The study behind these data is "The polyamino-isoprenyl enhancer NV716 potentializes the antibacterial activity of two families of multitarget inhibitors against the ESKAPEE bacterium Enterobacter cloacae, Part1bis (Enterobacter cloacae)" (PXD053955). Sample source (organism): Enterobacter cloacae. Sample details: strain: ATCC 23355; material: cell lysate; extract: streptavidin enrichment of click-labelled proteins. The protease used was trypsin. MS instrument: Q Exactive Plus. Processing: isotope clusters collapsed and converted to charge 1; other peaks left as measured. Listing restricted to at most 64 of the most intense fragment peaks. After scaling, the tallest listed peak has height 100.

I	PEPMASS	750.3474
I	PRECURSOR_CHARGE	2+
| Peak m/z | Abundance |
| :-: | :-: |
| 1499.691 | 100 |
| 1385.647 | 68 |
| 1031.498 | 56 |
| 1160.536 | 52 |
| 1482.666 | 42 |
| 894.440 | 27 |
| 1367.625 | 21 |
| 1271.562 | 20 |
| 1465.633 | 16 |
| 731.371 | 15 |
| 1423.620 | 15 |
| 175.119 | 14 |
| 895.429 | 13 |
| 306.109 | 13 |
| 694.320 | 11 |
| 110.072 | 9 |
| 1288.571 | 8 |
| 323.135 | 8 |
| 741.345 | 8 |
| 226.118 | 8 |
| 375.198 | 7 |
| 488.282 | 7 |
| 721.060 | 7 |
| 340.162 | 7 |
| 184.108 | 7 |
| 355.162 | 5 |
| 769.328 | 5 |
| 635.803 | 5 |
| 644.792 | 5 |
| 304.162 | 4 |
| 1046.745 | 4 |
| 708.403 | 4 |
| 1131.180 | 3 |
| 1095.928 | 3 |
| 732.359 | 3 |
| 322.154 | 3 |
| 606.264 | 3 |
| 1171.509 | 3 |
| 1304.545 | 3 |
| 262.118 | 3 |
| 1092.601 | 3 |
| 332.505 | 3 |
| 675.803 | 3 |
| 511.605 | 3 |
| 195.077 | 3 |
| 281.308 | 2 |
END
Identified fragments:
  175.119 y1+ +R
  304.162 y2+ +E
  375.198 y3+ +A
  488.282 y4+ +L
  731.371 y6+ +NE
  894.440 y7+ +Y
  1031.498 y8+ +H
  1160.536 y9+ +E
  1385.647 y11+ +PQ
  340.162 b3+ +NPQ
  606.264 b5+ +EH
  769.328 b6+ +Y
  1271.562 y10-NH3+
  1367.625 y11-H2O+
  195.077 b2-NH3+
  322.154 b3-H2O+
  323.135 b3-NH3+
  184.108 a2+
  741.345 precursor-H2O++
  1499.691 precursor+
  226.118 internal-PQ
  355.162 internal-PQE
  110.072 H immonium
Proposed sequence: NPQEHYNELAER - 0.99
Modifications: none; Molecular formula: C63H94N20O23; Monoisotopic mass: 1498.6801 Da; Explained intensity: 72%; Bond coverage: 9 of 11; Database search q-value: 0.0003; Order taken from the database: P2-Q3, N7-E8